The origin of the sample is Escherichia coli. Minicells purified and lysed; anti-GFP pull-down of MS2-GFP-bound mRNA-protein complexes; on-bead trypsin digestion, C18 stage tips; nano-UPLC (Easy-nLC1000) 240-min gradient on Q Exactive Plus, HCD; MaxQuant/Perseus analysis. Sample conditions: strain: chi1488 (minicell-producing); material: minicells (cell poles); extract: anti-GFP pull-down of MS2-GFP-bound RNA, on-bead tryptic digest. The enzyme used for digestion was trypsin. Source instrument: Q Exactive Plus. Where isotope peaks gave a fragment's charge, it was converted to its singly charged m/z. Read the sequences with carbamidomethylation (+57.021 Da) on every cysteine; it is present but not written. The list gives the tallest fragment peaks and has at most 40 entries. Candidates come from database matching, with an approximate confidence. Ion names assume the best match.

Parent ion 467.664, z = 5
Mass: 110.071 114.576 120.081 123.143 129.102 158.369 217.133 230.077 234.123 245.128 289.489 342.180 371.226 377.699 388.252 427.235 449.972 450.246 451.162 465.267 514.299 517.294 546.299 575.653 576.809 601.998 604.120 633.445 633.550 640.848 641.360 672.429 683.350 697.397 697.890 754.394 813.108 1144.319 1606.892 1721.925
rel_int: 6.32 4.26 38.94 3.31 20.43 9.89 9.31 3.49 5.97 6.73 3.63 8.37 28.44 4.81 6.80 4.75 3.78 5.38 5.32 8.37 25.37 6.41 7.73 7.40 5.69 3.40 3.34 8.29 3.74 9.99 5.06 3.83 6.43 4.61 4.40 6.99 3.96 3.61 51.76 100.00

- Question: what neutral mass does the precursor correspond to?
  M = (m/z − 1.00728) × 5 = 2333.284 Da.

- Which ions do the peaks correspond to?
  {"1721.93": "y17+", "1606.89": "y16+", "120.08": "Imm-F", "514.30": "b5+", "129.10": "y1-H2O+", "640.85": "y12++", "217.13": "int(PF-CO)", "465.27": "y13+++", "342.18": "y6++", "546.30": "y5+", "754.39": "y7+", "245.13": "int(PF)", "683.35": "y6+", "517.29": "y15+++", "110.07": "Imm-H", "576.81": "y11++", "377.70": "y7++", "427.24": "y8++", "697.40": "y13++", "230.08": "int(DGG)"}

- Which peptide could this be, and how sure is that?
  IGVPFVDGGVIKAEVVAHGRGEK
Est. probability: 0.99